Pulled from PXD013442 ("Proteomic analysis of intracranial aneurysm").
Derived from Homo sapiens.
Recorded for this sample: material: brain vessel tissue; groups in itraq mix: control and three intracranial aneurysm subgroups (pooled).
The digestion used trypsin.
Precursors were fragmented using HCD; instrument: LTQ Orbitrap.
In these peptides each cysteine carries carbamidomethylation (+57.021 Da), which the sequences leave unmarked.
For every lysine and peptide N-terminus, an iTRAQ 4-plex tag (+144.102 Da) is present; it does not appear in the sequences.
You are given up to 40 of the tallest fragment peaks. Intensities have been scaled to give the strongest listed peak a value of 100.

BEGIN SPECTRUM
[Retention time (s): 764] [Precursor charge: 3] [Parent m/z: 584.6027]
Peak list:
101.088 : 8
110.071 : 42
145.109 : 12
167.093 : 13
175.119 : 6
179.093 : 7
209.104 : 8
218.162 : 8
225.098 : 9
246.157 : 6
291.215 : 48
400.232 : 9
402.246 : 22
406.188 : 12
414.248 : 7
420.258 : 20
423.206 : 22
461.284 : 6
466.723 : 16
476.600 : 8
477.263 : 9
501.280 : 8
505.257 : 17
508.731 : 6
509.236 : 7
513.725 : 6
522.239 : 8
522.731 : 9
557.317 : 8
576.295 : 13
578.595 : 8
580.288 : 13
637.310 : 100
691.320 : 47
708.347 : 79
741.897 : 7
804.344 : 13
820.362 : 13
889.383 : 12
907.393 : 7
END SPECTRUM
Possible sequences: {"TCVADESHAGCEK": "confident, 99%"}
Precursor mass error: +0.3 ppm
Matched intensity: 83%
Protein: Albumin (ALB, P02769)
Protein's organism: Bos taurus
Precursor neutral mass: 1750.786 Da
Residues the ladder does not order: none
Assigned peaks: 637.310 y(4), 708.347 y(5), 291.215 y(1), 691.320 b(5), 110.071 immonium H, 402.246 y(2)-H2O, 423.206 y(6)²⁺, 420.258 y(2), 505.257 b(3), 466.723 y(7)²⁺, 580.288 y(3), 820.362 b(6), 576.295 b(4), 145.109 tag ion, 889.383 b(7)-H2O, 406.188 b(2), 522.731 b(8)²⁺, 225.098 internal SH, 477.263 a(3), 209.104 internal HA, 578.595 p-H2O³⁺, 522.239 y(8)-H2O²⁺, 218.162 a(1), 907.393 b(7), 246.157 b(1), 513.725 b(8)-H2O²⁺